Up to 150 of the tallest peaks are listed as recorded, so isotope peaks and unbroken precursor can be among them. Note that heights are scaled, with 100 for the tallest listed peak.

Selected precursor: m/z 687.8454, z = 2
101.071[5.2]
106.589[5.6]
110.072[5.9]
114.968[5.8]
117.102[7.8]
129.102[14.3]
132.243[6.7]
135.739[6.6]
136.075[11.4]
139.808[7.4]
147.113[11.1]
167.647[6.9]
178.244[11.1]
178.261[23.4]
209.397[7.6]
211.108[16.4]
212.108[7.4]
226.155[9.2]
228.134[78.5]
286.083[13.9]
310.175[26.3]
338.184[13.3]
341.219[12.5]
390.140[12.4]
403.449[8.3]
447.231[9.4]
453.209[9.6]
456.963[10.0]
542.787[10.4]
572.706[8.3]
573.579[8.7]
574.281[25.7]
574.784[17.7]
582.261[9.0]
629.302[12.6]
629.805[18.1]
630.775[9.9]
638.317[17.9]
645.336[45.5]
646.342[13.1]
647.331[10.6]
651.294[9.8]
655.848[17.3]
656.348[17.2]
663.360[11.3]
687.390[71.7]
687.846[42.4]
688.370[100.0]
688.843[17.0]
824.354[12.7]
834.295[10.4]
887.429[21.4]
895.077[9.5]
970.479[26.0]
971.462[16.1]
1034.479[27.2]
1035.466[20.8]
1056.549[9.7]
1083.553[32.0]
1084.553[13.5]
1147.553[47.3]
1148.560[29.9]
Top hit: VQIM[Oxidation]QNPTHYK - 99%
PTMs: oxidation on M4
Calculated mass: 1373.6762 Da
Precursor mass error: +0.1 ppm
Backbone bonds with an ion: 8 of 10
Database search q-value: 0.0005
Stretches of unproven order: Q5-N6, P7-T8
Assignments: 147.113 (y1); 310.175 (y2); 447.231 (y3); 645.336 (y5); 887.429 (y7); 1034.479 (y8); 1147.553 (y9); 574.281 (y9²⁺); 638.317 (y10²⁺); 228.134 (b2); 341.219 (b3); 129.102 (y1-H2O); 1083.553 (y9-CH4SO); 629.302 (y10-H2O²⁺); 629.805 (y10-NH3²⁺); 211.108 (b2-NH3); 655.848 (precursor-CH4SO²⁺); 687.846 (precursor²⁺); 101.071 (immonium Q); 110.072 (immonium H); 136.075 (immonium Y); 574.784 (y9²⁺ 13C); 646.342 (y5 13C); 656.348 (precursor-CH4SO²⁺ 13C); 1084.553 (y9-CH4SO 13C); 1148.560 (y9 13C)

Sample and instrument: Experimental condition: organism: Saccharomyces cerevisiae. Digest: trypsin. These are HCD spectra.